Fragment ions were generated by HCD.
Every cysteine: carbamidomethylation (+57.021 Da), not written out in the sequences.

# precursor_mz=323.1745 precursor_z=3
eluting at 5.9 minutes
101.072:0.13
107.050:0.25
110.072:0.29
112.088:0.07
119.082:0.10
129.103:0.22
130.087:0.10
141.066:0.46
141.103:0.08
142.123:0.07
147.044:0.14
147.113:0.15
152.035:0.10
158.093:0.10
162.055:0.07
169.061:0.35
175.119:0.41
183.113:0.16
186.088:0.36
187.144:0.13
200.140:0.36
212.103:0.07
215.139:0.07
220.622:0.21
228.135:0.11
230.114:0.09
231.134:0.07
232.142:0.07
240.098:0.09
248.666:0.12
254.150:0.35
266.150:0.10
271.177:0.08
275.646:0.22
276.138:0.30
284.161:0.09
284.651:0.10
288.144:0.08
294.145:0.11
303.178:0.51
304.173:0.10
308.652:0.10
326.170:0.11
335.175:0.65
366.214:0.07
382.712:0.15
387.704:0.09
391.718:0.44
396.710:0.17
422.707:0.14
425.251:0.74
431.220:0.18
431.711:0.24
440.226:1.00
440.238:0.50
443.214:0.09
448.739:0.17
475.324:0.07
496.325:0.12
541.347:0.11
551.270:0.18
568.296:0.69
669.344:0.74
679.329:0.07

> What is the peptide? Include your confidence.
ANLTQHQR (prob. 99%)

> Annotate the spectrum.
101.072 → imm. Q
110.072 → imm. H
112.088 → imm. R-NH3
158.093 → a2
169.061 → b2-NH3
175.119 → y1
186.088 → b2
187.144 → internal-LT-CO
200.140 → internal-NL-CO
212.103 → internal-TQ-H2O
215.139 → internal-LT
220.622 → y3 2+
228.135 → internal-NL
230.114 → internal-TQ
271.177 → a3
276.138 → y4-NH3 2+
284.651 → y4 2+
303.178 → y2
326.170 → y5-H2O 2+
335.175 → y5 2+
382.712 → y6-H2O 2+
391.718 → y6 2+
440.226 → y7-NH3 2+
440.238 → y3
448.739 → y7 2+
551.270 → y4-NH3
568.296 → y4
669.344 → y5

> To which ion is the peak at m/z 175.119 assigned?
Assignment for m/z 175.119: y1, i.e. the last residue (R), charge 1+.

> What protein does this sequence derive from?
Zinc finger protein 287 (ZNF287, Q9HBT7), residues 661 to 668 (not unique: other genes encoding it, 1).

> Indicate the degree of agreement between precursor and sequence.
The mass error is +2.2 ppm, as the calculated m/z is 323.1738.

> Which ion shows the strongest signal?
What appears at m/z 440.226 is y7-NH3 2+, namely the last 7 residues (NLTQHQR), charge 2+ after loss of ammonia.